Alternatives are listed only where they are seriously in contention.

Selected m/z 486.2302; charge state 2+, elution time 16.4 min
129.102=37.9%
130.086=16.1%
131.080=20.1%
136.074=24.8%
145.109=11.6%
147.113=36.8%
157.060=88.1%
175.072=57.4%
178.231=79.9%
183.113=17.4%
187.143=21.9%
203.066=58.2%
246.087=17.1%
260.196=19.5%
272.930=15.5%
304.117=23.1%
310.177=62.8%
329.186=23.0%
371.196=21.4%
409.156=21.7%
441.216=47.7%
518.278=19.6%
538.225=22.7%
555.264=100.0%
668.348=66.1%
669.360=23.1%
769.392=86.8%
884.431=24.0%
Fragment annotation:
m/z 129.102: y1-H2O
m/z 130.086: y1-NH3
m/z 136.074: imm. Y
m/z 147.113: y1
m/z 175.072: a2
m/z 203.066: b2
m/z 304.117: b3
m/z 310.177: y2
m/z 329.186: internal TIN
m/z 409.156: internal NMY
m/z 441.216: y3
m/z 538.225: y4-NH3
m/z 555.264: y4
m/z 668.348: y5
m/z 769.392: y6
m/z 884.431: y7
Putative IDs:
1) SDTINMYK - almost certain
PTMs: none
Molecular formula: C41H66N10O15S
Calculated mass: 970.4430 Da
Intensity explained: 67%
Cleavages seen: 7 of 7
Protein match: Uncharacterized protein (I4F81_002938, A0ACC3BRN4)
Measured neutral mass: 970.446 Da

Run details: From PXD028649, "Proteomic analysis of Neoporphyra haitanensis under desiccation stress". Source species: Pyropia haitanensis. Sample conditions: material: thalli; treatment: hydrated (control). Protein digestion was performed with trypsin. Mass spectrometer: Orbitrap Fusion Lumos. Fragmentation method: HCD.